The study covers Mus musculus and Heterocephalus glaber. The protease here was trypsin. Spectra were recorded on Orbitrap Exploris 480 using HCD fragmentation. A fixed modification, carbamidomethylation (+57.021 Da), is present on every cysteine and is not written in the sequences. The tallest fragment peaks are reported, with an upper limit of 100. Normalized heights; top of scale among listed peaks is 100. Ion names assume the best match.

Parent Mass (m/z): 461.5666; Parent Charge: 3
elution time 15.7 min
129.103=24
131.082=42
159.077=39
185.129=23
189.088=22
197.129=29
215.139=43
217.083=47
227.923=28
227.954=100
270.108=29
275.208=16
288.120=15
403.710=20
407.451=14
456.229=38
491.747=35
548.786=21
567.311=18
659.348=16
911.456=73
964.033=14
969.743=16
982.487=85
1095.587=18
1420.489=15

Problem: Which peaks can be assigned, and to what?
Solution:
y2 +KK: 275.208
y4 +EY: 567.311
y7 +SEQ: 911.456
y7 2+: 456.229
y8 +A: 982.487
y8 2+: 491.747
b2 +AS: 159.077
b3 +E: 288.120
y1-H2O: 129.103
y6-H2O 2+: 403.710
b3-H2O: 270.108
a2: 131.082
internal IA: 185.129
internal SE-CO: 189.088
internal SE: 217.083

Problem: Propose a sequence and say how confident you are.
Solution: ASEIASEQEYKK (0.99)

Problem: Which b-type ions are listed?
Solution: b2 and b3.

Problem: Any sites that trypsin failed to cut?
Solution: Missed cleavage count: 1; located after K11.

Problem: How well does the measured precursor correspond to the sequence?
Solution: Using the theoretical m/z of 461.5648, one obtains an error of +3.9 ppm.